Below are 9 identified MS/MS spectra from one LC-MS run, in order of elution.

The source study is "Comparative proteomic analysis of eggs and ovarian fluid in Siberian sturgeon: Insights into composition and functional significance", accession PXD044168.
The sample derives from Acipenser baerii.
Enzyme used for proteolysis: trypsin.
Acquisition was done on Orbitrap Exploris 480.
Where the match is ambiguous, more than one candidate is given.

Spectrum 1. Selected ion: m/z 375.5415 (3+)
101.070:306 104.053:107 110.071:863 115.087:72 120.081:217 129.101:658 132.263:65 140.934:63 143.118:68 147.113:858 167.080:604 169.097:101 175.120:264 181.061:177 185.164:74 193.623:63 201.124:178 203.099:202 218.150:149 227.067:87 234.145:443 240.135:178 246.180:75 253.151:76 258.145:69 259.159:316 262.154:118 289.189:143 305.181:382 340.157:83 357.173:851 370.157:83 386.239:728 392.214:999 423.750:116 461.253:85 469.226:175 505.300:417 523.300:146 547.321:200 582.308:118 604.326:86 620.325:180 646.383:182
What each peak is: a1 (101.07); imm. M (104.05); imm. H (110.07); y1-H2O (129.10); y1 (147.11); y4²⁺ (193.62); y2-NH3 (201.12); y2 (218.15); int. PAA (240.14); y5²⁺ (262.15); y3 (289.19); b3-H2O (370.16); y4 (386.24); y8-NH3²⁺ (423.75); b4-H2O (469.23); y5 (523.30); b5-H2O (582.31)
Top hit: QMQVLHPAAK via the M+2 peak
Reliability: 99%
Runners-up: none close
Elemental formula: C49H83N15O13S
Cleavages seen: 5 of 9
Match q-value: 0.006

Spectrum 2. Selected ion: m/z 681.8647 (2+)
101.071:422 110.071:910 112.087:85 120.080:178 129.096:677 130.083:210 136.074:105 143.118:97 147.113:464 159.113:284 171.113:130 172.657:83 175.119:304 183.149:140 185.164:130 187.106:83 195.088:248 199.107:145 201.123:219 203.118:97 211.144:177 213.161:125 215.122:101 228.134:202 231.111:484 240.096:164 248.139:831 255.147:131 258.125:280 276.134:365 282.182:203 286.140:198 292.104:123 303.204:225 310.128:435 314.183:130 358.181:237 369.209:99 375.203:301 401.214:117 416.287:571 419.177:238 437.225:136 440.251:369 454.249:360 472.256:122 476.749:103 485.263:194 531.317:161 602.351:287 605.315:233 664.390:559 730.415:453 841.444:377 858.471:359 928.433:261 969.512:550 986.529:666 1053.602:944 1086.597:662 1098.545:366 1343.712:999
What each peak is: a1 (101.07); imm. F (120.08); y1 (147.11); a2 (248.14); b2-H2O (258.13); b2 (276.13); int. DLG (286.14); y3 (303.20); b3-NH3 (358.18); b3 (375.20); y4 (416.29); y5 (531.32); y6 (602.35); y7 (730.42); y8-NH3 (841.44); y8 (858.47); y9-NH3 (969.51); y9 (986.53)
Top hit: QFVQQQADLGVK via the M+2 peak
Reliability: 99%
Runners-up: none close
Elemental formula: C60H97N17O19
Cleavages seen: 9 of 11
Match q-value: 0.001

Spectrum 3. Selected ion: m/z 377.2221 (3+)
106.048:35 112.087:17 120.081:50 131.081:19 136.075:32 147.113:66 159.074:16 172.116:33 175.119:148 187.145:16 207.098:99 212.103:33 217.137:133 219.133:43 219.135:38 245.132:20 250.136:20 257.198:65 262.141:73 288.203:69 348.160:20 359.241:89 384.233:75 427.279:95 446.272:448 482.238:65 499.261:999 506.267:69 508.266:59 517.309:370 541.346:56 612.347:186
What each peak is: imm. R-NH3 (112.09); y1 (175.12); b4²⁺ (250.14); y2 (288.20); y3 (359.24); b3 (384.23); y4 (446.27); b4-NH3 (482.24); b4 (499.26); y5 (517.31); b5 (612.35)
Top hit: RLNDLASAIR via the M+1 peak
Reliability: 99%
Runners-up: none close
Elemental formula: C47H85N17O15
Cleavages seen: 7 of 9
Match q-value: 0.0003

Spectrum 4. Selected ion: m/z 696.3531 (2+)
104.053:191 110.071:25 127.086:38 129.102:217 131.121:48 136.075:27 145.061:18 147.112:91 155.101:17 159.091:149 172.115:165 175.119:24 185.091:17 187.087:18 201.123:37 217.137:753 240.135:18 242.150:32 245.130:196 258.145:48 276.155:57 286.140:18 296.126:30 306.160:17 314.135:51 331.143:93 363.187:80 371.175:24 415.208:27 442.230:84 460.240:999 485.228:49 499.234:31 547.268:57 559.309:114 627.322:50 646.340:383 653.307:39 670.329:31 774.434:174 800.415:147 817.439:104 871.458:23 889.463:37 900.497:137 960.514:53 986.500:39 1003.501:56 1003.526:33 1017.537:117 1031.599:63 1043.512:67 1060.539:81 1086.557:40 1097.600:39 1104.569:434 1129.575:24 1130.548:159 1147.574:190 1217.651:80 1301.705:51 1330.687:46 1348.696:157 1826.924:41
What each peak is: imm. M (104.05); y1-H2O (129.10); int. SG (145.06); y1 (147.11); imm. W (159.09); int. PS (185.09); int. LS (201.12); a2 (217.14); b2 (245.13); y2-H2O (258.15); y2 (276.16); int. PSE-H2O (296.13); int. PSE (314.14); int. SGW (331.14); y3 (363.19); b4-H2O (371.18); int. GWK(carb) (415.21); y4-H2O (442.23); y4 (460.24); y5 (559.31); y6 (646.34); y7-NH3 (800.42); y7 (817.44); y8-NH3 (986.50); y8 (1003.53); y9-NH3 (1043.51); y9 (1060.54); y10-H2O (1129.58); y10-NH3 (1130.55); y10 (1147.57)
Top hit: MLSGWK(carb)SVPSEK
Reliability: 90%
Runners-up: none close
Elemental formula: C61H98N16O19S
Precursor mass error: +0.1 ppm
Cleavages seen: 10 of 11
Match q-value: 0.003

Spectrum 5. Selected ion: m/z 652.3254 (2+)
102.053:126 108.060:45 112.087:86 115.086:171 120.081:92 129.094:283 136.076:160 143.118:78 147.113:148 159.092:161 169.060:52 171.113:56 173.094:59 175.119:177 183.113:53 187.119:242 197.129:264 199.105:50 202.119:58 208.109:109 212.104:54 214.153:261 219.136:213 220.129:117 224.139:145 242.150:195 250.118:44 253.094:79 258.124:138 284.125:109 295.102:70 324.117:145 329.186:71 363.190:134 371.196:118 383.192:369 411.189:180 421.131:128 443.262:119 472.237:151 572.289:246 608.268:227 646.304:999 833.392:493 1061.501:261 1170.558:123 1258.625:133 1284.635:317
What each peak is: y1 (147.11); imm. W (159.09); a2 (214.15); b2-H2O (224.14); b2 (242.15); int. PAD (284.13); y3 (363.19); b3 (371.20); y6 (646.30)
Top hit: QLEVWPADSEK via the M+2 peak
Reliability: 98%
Runners-up: none close
Elemental formula: C58H88N14O20
Cleavages seen: 5 of 10
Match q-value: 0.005

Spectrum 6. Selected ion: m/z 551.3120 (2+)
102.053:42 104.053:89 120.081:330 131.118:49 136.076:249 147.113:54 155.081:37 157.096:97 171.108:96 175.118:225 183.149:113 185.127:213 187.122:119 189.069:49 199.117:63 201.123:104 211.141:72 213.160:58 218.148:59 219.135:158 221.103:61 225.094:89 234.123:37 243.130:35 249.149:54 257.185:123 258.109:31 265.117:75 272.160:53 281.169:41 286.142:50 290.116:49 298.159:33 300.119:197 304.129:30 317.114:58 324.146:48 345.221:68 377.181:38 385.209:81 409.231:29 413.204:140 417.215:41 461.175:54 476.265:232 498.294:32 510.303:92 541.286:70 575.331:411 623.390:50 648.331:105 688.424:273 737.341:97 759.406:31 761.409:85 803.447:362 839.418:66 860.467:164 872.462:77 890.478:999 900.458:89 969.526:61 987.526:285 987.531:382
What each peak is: imm. M (104.05); y1 (175.12); a2 (183.15); b2 (211.14); int. IV (213.16); int. PSD (300.12); y3 (345.22); a4 (385.21); b4 (413.20); y4 (476.27); y5 (575.33); y6 (688.42); y7 (803.45); y8-H2O (872.46); y8 (890.48); y9-H2O (969.53); y9 (987.53)
Top hit: LPSDIVMAVR via the M+1 peak
Reliability: 99%
Runners-up: none close
Elemental formula: C48H85N13O14S
Cleavages seen: 8 of 9
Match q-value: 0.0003

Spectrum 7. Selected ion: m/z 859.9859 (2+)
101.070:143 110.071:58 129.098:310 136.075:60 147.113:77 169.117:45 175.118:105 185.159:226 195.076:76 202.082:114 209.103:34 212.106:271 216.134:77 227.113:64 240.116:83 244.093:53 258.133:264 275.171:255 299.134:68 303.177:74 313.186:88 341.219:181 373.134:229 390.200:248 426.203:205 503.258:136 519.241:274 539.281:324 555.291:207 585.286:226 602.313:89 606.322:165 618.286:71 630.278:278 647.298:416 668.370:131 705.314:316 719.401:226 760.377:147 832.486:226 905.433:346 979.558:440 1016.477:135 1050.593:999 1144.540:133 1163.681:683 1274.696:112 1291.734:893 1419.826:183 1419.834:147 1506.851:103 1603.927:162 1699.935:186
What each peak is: imm. Q (101.07); y1 (175.12); b2-NH3 (195.08); b2 (212.11); int. SK (216.13); b3 (299.13); int. PSK (313.19); b5 (555.29); y6 (606.32); b6 (668.37); y7 (719.40); y8 (832.49); y9 (979.56); y10 (1050.59); y11 (1163.68); y12-NH3 (1274.70); y12 (1291.73); y13 (1419.83); y14 (1506.85); y15 (1603.93)
Top hit: NPSKQIAFILAATSTR via the M+1 peak
Reliability: 99%
Runners-up: none close
Elemental formula: C76H128N22O23
Cleavages seen: 11 of 15
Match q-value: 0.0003

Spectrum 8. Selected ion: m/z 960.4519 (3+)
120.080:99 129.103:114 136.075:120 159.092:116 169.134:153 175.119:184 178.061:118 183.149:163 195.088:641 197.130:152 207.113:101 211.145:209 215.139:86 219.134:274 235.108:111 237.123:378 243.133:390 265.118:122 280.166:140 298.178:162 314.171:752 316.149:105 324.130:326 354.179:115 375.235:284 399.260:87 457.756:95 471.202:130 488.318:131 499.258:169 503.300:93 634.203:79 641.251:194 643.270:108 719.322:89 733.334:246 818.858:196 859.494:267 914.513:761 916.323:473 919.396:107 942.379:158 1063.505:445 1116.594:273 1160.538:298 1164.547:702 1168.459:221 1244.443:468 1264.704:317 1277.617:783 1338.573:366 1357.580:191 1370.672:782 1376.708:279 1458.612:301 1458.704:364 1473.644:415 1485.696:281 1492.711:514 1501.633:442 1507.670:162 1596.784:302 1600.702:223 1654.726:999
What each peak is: imm. F (120.08); imm. Y (136.08); imm. W (159.09); y1 (175.12); b2 (195.09); b3 (324.13); y9²⁺ (457.76); b4 (471.20); y5 (503.30); y9 (914.51); y10 (1063.51); y11 (1164.55); b9 (1168.46); y12 (1277.62); b11 (1338.57); y13 (1376.71); a12 (1473.64); b12 (1501.63); y15 (1596.78); b13 (1600.70)
Top hit: GHEFMWNEHLGYVLTC(mmts)PSNLGTGLR via the M+2 peak
Reliability: 99%
Runners-up: none close
Elemental formula: C127H189N35O36S3
Cleavages seen: 13 of 24
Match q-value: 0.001

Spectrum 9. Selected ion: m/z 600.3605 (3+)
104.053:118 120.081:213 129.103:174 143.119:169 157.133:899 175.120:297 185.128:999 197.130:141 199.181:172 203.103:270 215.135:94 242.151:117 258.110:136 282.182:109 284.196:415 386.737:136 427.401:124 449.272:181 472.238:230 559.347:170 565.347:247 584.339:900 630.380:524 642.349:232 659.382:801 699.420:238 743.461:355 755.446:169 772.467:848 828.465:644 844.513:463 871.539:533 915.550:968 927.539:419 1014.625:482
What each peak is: imm. M (104.05); y1 (175.12); int. LAV (284.20); y6²⁺ (386.74); y5-NH3 (642.35); y5 (659.38); b7 (699.42); y6-NH3 (755.45); y6 (772.47); b8 (828.47); y7 (871.54); b9 (927.54)
Top hit: KGVMLAVEVVINELKR via the M+1 peak
Reliability: 90%
Runners-up: none close
Elemental formula: C80H144N22O22S
Cleavages seen: 6 of 15
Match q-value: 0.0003